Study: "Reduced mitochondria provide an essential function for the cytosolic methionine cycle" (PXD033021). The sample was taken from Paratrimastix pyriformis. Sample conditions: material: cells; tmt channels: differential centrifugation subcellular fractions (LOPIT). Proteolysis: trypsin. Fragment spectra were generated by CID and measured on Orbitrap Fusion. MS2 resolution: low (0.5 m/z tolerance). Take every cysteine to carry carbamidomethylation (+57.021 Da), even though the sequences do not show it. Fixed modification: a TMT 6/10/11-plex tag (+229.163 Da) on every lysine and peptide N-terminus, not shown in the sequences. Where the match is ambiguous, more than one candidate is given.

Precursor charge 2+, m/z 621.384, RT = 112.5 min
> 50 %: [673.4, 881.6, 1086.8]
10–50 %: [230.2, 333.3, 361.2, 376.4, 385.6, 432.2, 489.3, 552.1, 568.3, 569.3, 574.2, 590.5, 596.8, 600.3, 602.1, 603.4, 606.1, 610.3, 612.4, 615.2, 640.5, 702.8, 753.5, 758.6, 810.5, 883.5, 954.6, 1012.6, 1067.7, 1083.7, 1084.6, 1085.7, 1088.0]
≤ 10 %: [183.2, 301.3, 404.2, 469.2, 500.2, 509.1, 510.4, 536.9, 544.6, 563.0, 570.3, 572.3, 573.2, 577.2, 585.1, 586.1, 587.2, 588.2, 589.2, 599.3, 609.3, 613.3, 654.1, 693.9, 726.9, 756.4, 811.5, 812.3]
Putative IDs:
#1 MAGLAPLALR [99%]
PTMs: only the fixed ones; Formula: C53[13C]4H101N14[15N]O13S; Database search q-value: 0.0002; Measured neutral mass: 1240.753 Da; Residues the ladder does not order: P6-L7
Annotated peaks: 569.3 = y5 | 640.5 = y6 | 753.5 = y7 | 810.5 = y8 | 881.6 = y9 | 361.2 = b1 | 432.2 = b2 | 489.3 = b3 | 673.4 = b5 | 883.5 = b7 | 954.6 = b8 | 1067.7 = b9 | 333.3 = a1 | 404.2 = a2 | 612.4 = precursor-H2O++ | 570.3 = y5 iso1 | 811.5 = y8 iso1